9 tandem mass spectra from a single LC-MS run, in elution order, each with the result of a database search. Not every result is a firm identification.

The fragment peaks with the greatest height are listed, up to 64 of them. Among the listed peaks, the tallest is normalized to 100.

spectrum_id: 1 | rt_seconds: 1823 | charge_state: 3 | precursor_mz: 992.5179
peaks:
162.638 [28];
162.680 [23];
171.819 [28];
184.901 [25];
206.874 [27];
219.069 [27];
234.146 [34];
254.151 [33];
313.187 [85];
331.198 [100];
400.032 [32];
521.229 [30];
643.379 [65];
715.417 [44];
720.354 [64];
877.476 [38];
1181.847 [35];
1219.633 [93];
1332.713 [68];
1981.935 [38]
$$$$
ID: KIEYADPGSTKENPIINIDYAPSKPSK, 0.90
Calculated mass: 2974.5288 Da | Precursor error: +1.0 ppm | Protein's organism: Flavobacterium johnsoniae
Peaks accounted for:
- y_2, 234.146
- y_3-H2O, 313.187
- y_3, 331.198
- y_6, 643.379
- b_6, 720.354
- y_8, 877.476
- y_11, 1219.633
- y_12, 1332.713

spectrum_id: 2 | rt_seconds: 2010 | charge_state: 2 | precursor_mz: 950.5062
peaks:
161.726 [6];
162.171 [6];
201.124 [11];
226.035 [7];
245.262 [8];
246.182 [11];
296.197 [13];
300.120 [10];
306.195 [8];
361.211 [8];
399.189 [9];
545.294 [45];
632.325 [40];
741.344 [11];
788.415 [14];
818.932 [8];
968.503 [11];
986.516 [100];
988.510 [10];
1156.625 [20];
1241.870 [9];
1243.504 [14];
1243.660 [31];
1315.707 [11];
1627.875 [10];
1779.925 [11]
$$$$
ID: VTIASNASGLPTGVSPSDVK, 0.90
Calculated mass: 1898.9949 Da | Precursor error: +1.5 ppm | Protein's organism: Flavobacterium johnsoniae
Peaks accounted for:
- b_2, 201.124
- y_2, 246.182
- b_3-H2O, 296.197
- int PSD, 300.120
- y_3, 361.211
- int PSDV, 399.189
- y_5, 545.294
- y_6, 632.325
- y_8, 788.415
- y_10-H2O, 968.503
- y_10, 986.516
- y_12, 1156.625
- y_13, 1243.660

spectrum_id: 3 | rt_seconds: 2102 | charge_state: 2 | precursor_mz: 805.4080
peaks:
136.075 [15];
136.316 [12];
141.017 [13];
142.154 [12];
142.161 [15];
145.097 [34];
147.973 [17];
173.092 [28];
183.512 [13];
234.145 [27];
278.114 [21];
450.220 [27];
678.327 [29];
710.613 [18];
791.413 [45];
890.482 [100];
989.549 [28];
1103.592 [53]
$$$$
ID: TAGNYNVVLEVTDSK, 0.99
Calculated mass: 1608.7995 Da | Precursor error: +1.2 ppm | Protein's organism: Flavobacterium johnsoniae
Peaks accounted for:
- Imm-Y, 136.075
- a_2, 145.097
- b_2, 173.092
- y_2, 234.145
- int NY, 278.114
- y_4, 450.220
- y_6, 678.327
- y_7, 791.413
- y_8, 890.482
- y_9, 989.549
- y_10, 1103.592

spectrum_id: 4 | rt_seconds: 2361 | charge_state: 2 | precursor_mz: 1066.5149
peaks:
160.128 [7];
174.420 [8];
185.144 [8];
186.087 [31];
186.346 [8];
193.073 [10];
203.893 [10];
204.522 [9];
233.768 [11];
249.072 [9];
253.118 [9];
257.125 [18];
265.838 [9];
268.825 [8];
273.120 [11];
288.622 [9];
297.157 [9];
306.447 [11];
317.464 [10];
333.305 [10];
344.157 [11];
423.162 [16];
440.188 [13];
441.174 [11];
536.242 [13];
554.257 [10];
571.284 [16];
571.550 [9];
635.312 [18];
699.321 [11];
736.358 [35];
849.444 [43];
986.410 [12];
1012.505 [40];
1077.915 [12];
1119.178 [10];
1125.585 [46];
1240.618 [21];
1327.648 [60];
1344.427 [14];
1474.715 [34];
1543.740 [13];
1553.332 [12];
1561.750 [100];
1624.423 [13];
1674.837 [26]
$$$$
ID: ANASNISFSDLYLTTNSASR, 0.99
Calculated mass: 2131.0182 Da | Precursor error: -1.4 ppm | Protein's organism: Flavobacterium johnsoniae
Peaks accounted for:
- b_2, 186.087
- b_3, 257.125
- int NAS, 273.120
- b_4, 344.157
- b_5-H2O, 440.188
- b_5-NH3, 441.174
- b_6-NH3, 554.257
- b_6, 571.284
- y_6, 635.312
- y_7, 736.358
- y_8, 849.444
- y_9, 1012.505
- y_10, 1125.585
- y_11, 1240.618
- y_12, 1327.648
- y_13, 1474.715
- y_14-H2O, 1543.740
- y_14, 1561.750
- y_15, 1674.837

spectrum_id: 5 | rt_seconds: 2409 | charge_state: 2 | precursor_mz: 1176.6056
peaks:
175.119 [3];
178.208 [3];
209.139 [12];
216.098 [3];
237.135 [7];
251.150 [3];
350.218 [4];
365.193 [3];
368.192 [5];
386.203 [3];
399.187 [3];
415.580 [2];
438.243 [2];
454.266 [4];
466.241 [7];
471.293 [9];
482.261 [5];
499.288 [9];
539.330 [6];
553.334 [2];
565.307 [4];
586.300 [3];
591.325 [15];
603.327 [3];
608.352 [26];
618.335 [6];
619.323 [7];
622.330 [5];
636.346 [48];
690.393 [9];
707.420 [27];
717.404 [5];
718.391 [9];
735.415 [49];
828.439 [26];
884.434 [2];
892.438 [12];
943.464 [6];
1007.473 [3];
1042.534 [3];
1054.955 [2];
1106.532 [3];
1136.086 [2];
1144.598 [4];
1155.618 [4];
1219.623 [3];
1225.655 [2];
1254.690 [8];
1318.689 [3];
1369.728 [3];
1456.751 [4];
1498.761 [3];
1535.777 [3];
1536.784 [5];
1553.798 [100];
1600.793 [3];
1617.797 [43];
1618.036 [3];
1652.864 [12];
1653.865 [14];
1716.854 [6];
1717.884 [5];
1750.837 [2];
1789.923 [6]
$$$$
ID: GITNLHVPSDVIVDASMPAM[+15.9949]IR, 0.98
Calculated mass: 2351.1977 Da | Precursor error: -0.5 ppm | Protein's organism: Flavobacterium johnsoniae
Peaks accounted for:
- y_1, 175.119
- int LHV, 350.218
- int NLH, 365.193
- b_4-H2O, 368.192
- b_4, 386.203
- int VPSD, 399.187
- int TNLH, 466.241
- a_5, 471.293
- b_5-NH3, 482.261
- b_5, 499.288
- y_5-CH4SO, 539.330
- y_5-NH3, 586.300
- y_5, 603.327
- a_6, 608.352
- b_6-H2O, 618.335
- b_6-NH3, 619.323
- b_6, 636.346
- a_7, 707.420
- b_7-H2O, 717.404
- b_7-NH3, 718.391
- b_7, 735.415
- y_8-CH4SO, 828.439
- y_8, 892.438
- y_9-CH4SO, 943.464
- y_9, 1007.473
- y_10-CH4SO, 1042.534
- y_10, 1106.532
- y_11-CH4SO, 1155.618
- y_11, 1219.623
- y_12-CH4SO, 1254.690
- y_12, 1318.689
- y_14-CH4SO, 1456.751
- y_15-CH4SO, 1553.798
- y_15, 1617.797
- y_16-CH4SO, 1652.864
- y_16-CH4SO isotope, 1653.865
- y_16, 1716.854
- y_17-CH4SO, 1789.923

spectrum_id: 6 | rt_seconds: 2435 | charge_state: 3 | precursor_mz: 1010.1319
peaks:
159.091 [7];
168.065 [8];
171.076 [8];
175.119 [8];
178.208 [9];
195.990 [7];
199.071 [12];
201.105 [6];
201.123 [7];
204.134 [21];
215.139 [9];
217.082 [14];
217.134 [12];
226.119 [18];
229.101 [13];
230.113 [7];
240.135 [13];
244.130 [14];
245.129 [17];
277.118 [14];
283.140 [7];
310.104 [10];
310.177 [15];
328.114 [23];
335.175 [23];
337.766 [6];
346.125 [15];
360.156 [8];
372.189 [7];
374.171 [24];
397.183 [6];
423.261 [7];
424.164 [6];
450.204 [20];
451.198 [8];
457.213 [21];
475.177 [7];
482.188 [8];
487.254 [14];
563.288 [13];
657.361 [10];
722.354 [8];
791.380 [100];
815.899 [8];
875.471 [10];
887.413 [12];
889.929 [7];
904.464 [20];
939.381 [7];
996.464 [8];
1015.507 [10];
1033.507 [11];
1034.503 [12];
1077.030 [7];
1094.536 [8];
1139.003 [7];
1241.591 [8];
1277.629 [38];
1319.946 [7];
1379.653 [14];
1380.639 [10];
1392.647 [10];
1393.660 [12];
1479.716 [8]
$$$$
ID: ESEFEDKNGTLEEKDPFELPMIDMGK, 0.90
Calculated mass: 3027.3729 Da | Precursor error: +0.3 ppm | Protein's organism: Flavobacterium johnsoniae
Peaks accounted for:
- b_2-H2O, 199.071
- int PM-CO, 201.105
- y_2, 204.134
- int TL, 215.139
- b_2, 217.082
- int PF-CO, 217.134
- int PM, 229.101
- int DK, 244.130
- int PF, 245.129
- int EF, 277.118
- b_3-H2O, 328.114
- y_3, 335.175
- b_3, 346.125
- int DPF, 360.156
- int PFE, 374.171
- y_4, 450.204
- int PMID, 457.213
- int PFEL, 487.254
- y_5, 563.288
- y_7, 791.380
- y_15++, 889.929
- y_8, 904.464
- y_9, 1033.507
- y_9 isotope, 1034.503
- y_11, 1277.629
- y_12, 1392.647
- y_12 isotope, 1393.660

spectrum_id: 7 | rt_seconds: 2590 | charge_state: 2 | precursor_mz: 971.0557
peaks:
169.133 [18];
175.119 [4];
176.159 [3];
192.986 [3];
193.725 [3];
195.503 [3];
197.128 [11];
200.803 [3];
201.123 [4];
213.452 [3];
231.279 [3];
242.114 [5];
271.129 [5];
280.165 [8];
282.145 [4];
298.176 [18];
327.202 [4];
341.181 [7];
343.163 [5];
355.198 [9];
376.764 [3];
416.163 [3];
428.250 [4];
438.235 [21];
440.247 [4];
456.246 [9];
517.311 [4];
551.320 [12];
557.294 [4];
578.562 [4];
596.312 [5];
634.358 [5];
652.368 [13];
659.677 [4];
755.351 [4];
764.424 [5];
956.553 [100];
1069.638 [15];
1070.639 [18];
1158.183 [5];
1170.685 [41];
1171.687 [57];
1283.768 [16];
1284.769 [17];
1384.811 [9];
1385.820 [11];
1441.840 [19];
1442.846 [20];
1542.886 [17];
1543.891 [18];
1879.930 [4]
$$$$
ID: TTPVTGTITIPATAVLGATR, 0.90
Calculated mass: 1940.0942 Da | Precursor error: +1.3 ppm | Protein's organism: Flavobacterium johnsoniae
Peaks accounted for:
- y_1, 175.119
- int TPV-H2O, 280.165
- b_3-H2O, 282.145
- int TPV, 298.176
- int PATA, 341.181
- int PVTG, 355.198
- int PVTGT, 456.246
- y_5, 517.311
- b_6, 557.294
- y_10, 956.553
- y_11, 1069.638
- y_11 isotope, 1070.639
- y_12, 1170.685
- y_12 isotope, 1171.687
- y_13, 1283.768
- y_13 isotope, 1284.769
- y_14, 1384.811
- y_14 isotope, 1385.820
- y_15, 1441.840
- y_15 isotope, 1442.846
- y_16, 1542.886
- y_16 isotope, 1543.891

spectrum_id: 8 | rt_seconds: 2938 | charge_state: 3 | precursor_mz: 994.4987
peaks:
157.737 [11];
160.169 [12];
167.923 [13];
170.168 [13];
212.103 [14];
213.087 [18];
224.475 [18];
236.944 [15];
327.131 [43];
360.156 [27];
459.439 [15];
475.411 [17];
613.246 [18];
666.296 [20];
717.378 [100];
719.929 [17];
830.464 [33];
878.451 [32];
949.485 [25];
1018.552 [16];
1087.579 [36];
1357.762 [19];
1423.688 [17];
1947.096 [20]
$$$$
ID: NNHQATVIAPNDFPDFLAWLPGSETVK, 0.60
Peaks accounted for:
- int PN, 212.103
- int PD, 213.087
- int PND, 327.131
- int DFP, 360.156
- b_6, 666.296
- y_7, 717.378
- y_8, 830.464
- b_8, 878.451
- b_9, 949.485
- y_10, 1087.579

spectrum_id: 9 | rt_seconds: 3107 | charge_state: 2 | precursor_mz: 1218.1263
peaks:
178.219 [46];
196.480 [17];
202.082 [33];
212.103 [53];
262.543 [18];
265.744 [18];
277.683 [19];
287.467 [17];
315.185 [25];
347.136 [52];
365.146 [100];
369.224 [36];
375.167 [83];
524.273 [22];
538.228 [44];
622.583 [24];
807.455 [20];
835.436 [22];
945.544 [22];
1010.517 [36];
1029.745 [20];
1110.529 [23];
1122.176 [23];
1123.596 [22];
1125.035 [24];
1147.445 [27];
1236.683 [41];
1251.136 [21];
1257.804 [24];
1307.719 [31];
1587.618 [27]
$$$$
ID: NSYLPNYYIALINTTAVFTEK, 0.90
Calculated mass: 2434.2420 Da | Precursor error: -1.6 ppm | Protein's organism: Flavobacterium johnsoniae
Peaks accounted for:
- b_2, 202.082
- b_3-H2O, 347.136
- b_3, 365.146
- int PNY, 375.167
- y_4, 524.273
- int PNYY, 538.228
- y_9, 1010.517
- b_9-H2O, 1110.529
- y_10, 1123.596
- y_11, 1236.683
- y_12, 1307.719

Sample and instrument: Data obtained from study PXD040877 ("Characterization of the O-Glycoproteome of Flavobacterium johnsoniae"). In terms of species, the sample is from Flavobacterium johnsoniae UW101. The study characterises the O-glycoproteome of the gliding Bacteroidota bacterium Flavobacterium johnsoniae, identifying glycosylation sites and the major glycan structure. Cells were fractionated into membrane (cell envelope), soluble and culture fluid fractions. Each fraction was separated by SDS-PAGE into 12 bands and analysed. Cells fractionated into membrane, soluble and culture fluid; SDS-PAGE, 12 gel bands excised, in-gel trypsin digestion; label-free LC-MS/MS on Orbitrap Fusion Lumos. Conditions of this sample: strain: UW101; extract: SDS-PAGE gel bands, trypsin digest. The sample was digested using trypsin. Data were collected on Orbitrap Fusion Lumos.